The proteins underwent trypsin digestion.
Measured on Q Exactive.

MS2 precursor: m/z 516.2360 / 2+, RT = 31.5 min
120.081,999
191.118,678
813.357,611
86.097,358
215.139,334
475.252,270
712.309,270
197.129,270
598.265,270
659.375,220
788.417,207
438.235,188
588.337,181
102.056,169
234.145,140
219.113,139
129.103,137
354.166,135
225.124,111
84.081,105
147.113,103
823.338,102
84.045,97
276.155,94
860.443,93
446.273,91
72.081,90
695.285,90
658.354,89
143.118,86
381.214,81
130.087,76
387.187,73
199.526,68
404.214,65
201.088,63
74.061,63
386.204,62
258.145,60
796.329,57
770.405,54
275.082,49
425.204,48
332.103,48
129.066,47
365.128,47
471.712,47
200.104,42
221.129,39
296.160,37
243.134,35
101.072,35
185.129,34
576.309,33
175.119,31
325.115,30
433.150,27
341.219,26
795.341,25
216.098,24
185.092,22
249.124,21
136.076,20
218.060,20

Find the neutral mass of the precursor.
Computed: 1030.457 Da. Method: (m/z − 1.00728) × 2.

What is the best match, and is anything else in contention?
AFTNC[Carbamidomethyl]GFSK (99%)

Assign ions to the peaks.
74.061 [imm(T)]; 84.081 [imm(K-17)]; 120.081 [imm(F)]; 129.103 [y1-18]; 130.087 [y1-17]; 147.113 [y1]; 191.118 [a2]; 216.098 [TN internal]; 218.060 [C[Carbamidomethyl]G internal]; 219.113 [b2]; 221.129 [FT-28 internal]; 234.145 [y2]; 249.124 [FT internal]; 275.082 [NC[Carbamidomethyl] internal]; 332.103 [NC[Carbamidomethyl]G internal]; 365.128 [C[Carbamidomethyl]GF internal]; 381.214 [y3]; 433.150 [TNC[Carbamidomethyl]G internal]; 438.235 [y4]; 471.712 [y8-18^2]; 598.265 [y5]; 695.285 [y6-17]; 712.309 [y6]; 795.341 [y7-18]; 796.329 [y7-17]; 813.357 [y7]